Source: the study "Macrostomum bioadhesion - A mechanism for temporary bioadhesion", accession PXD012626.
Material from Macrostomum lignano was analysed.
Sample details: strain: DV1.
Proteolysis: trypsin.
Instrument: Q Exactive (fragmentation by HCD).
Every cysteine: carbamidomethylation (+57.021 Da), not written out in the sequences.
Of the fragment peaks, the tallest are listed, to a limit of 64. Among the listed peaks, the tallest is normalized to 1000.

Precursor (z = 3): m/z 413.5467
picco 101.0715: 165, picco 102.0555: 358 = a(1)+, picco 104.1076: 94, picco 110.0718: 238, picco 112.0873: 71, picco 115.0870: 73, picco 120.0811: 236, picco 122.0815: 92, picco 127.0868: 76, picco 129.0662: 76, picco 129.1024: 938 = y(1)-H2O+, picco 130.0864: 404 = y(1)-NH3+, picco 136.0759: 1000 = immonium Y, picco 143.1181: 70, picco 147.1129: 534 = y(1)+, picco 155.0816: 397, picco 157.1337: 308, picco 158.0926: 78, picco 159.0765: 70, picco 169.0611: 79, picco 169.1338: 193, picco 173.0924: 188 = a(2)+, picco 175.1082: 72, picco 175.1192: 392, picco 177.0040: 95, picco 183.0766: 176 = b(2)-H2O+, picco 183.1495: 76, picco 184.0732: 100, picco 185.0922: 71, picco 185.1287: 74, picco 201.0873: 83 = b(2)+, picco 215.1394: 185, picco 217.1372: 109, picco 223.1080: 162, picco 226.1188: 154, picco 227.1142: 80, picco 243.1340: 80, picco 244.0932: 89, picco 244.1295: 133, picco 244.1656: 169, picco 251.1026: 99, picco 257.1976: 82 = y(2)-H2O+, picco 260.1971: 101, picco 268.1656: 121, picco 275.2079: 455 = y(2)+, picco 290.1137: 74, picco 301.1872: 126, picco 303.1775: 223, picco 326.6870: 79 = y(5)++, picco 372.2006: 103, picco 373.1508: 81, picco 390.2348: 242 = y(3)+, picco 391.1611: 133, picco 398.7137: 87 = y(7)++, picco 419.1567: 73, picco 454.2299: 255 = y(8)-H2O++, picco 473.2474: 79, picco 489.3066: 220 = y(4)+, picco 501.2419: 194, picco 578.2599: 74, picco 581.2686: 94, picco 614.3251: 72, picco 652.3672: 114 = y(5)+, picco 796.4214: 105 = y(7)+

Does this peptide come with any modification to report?
No reportable modification.

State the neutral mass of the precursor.
Applying (m/z − 1.00728) × 3 yields 1237.618 Da.

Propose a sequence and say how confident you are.
EAIEGSYVDKK
Reliability: 0.99

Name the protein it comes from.
Ribosomal_S17_N domain-containing protein (A0A1I8FAM4), residues 142 to 152; number of other genes with the same peptide: 2.

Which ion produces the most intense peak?
Peak at m/z 136.0759, assigned immonium Y: the immonium ion of tyrosine.

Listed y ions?
y1, y2, y3, y4, y5 and y7.